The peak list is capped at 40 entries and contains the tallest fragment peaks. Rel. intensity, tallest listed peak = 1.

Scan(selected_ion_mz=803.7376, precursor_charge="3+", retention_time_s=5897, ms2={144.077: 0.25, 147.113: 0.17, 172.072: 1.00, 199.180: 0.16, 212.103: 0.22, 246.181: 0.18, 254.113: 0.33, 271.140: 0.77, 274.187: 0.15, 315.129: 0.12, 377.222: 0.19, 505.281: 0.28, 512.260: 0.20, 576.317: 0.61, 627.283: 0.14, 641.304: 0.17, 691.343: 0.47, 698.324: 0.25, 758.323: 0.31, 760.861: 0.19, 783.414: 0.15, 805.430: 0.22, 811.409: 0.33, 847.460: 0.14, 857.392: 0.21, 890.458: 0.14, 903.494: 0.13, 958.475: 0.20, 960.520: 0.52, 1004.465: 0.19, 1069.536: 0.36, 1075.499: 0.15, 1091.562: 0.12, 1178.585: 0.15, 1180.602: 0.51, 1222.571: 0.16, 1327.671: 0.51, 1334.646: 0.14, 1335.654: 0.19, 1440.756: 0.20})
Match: NGVGLEFNHLFGYGVLDAGAMVK as its M+1 isotope
Match confidence: 85%
Could also be: n/a
Formula: C110H166N28O31S | Explained intensity: 63% | Source protein: Neuroendocrine convertase 2 (Pcsk2, P28841) | Location: 431-453 | Order not fixed by the main ion series: N1-G2, G4-H9, G12-Y13, V15-L16, G19-A20
Marked peaks: y1 147.113 | y2 246.181 | y3 377.222 | y5 505.281 | y6 576.317 | y7 691.343 | y9 903.494 | y10 960.520 | y12 1180.602 | y13 1327.671 | y14 1440.756 | y20++ 1069.536 | b2 172.072 | b3 271.140 | b3-NH3 254.113 | a2 144.077 | int. DAGA 315.129 | int. FNHL 512.260

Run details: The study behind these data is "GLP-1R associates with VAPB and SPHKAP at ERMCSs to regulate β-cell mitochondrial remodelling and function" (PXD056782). Species of origin: Rattus norvegicus. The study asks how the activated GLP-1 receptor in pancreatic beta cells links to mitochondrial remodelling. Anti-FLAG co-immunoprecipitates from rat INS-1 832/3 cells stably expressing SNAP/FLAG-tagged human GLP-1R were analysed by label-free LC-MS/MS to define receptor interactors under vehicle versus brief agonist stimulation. Conditions of this sample: material: beta cell line (insulinoma cells); extract: anti-FLAG co-immunoprecipitate, on-bead tryptic digest. Enzyme: trypsin. The peptide ions were fragmented by HCD; the mass spectrometer was Q Exactive.